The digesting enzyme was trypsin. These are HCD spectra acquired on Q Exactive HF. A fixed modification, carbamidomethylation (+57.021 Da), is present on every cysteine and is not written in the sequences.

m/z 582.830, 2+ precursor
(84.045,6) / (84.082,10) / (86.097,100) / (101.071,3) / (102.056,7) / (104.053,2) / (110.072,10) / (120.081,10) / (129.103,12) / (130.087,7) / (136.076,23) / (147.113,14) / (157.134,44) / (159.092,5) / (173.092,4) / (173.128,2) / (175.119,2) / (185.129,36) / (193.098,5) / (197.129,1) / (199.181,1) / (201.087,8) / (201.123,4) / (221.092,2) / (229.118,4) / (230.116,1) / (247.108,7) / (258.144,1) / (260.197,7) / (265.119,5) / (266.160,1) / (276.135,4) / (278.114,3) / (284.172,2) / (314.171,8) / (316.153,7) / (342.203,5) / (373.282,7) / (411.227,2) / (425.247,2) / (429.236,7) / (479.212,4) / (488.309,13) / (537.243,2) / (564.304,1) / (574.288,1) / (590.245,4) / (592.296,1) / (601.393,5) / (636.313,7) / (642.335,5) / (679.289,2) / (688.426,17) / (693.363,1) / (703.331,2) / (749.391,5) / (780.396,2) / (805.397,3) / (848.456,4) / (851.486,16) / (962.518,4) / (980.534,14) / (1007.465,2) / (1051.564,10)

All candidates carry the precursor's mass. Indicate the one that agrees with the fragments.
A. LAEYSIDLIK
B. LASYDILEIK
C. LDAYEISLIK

The answer is A.

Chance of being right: 99%
Peak labels:
mz,ion
147.113,y1
260.197,y2
373.282,y3
488.309,y4
601.393,y5
688.426,y6
851.486,y7
980.534,y8
1051.564,y9
185.129,b2
314.171,b3
129.103,y1-H2O
130.087,y1-NH3
962.518,y8-H2O
157.134,a2
173.092,int(AE-CO)
173.128,int(SI-CO)
201.087,int(AE)
201.123,int(SI)
229.118,int(ID)
316.153,int(SID)
342.203,int(IDL)
429.236,int(SIDL)
479.212,int(YSID)
84.045,imm. E-H2O
84.082,imm. K-NH3
86.097,imm. L/I
102.056,imm. E
136.076,imm. Y